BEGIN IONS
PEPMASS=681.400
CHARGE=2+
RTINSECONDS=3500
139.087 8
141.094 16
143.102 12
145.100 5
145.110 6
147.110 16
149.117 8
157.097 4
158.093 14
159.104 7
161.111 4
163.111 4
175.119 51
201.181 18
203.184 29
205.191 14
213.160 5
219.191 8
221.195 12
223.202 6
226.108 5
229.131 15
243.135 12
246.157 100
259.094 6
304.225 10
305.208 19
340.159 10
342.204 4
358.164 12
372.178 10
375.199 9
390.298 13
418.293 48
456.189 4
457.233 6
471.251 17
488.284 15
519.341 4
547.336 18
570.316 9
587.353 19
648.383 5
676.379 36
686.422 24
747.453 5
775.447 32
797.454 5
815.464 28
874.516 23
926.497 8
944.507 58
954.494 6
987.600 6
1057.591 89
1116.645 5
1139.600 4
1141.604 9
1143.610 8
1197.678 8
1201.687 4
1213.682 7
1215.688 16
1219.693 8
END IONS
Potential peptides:
- [iTRAQ8plex]-IEEVVLEAR, probability 0.99
Mods: an iTRAQ 8-plex tag on the N-terminus; Elemental formula: C53[13C]7H104N15[15N]O19; Calculated monoisotopic mass: 1360.7869 Da; Share of listed intensity explained: 52%; Precursor neutral mass: 1360.785 Da
Matched peaks:
| m/z | ion |
|---|---|
| 175.119 | y1 |
| 246.157 | y2 |
| 375.199 | y3 |
| 488.284 | y4 |
| 587.353 | y5 |
| 686.422 | y6 |
| 815.464 | y7 |
| 944.507 | y8 |
| 547.336 | b2 |
| 676.379 | b3 |
| 775.447 | b4 |
| 874.516 | b5 |
| 987.600 | b6 |
| 1116.645 | b7 |
| 158.093 | y1-NH3 |
| 229.131 | y2-NH3 |
| 797.454 | y7-H2O |
| 926.497 | y8-H2O |
| 519.341 | a2 |
| 648.383 | a3 |
| 747.453 | a4 |
| 213.160 | internal VL |
| 243.135 | internal LE |
| 259.094 | internal EE |
| 342.204 | internal VLE |
| 358.164 | internal EEV |
| 457.233 | internal EEVV |

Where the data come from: The material is from Sus scrofa domesticus. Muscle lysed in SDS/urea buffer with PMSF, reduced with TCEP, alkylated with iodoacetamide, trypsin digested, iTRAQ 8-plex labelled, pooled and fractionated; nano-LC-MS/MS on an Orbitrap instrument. Sample conditions: run type: fraction series; strain: Duroc x Landrace x Large White crossbred; material: longissimus dorsi skeletal muscle; multiplexed diets: control (1.31% lysine), lysine deficiency (0.83% lysine), lysine rescue, pooled reference; fraction: 8. Enzyme used for proteolysis: trypsin. Mass spectrometer Orbitrap Fusion, fragmentation HCD.